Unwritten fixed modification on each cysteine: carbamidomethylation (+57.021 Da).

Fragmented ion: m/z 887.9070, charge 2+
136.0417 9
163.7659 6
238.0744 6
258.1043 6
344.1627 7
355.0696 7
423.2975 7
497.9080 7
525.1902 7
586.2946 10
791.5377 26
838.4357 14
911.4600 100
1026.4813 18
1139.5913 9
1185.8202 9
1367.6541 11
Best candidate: M(+15.99)LM(+15.99)NNLDPEVAENPR
Probability: 0.90
Next best: none in contention
Elemental formula: C72H119N21O27S2
Monoisotopic mass: 1773.8026 Da
Intensity explained: 56%
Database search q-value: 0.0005
Order not shown by the fragments: M1-M3, N4-L6, P8-V10, A11-R15
Assignments:
344.1627 → b3-64
586.2946 → y5
911.4600 → y8
1026.4813 → y9
1367.6541 → y12

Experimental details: The biological material was derived from Pseudomonas aeruginosa BWHPSA046. The sample: strain: PAO1; material: total cell lysate; extract: streptavidin enrichment of desthiobiotin-clicked proteins. For digestion, trypsin was used. The mass spectrometer used for acquisition was Q Exactive Plus. Fragment m/z values are singly charged equivalents where a charge could be assigned, and as recorded otherwise.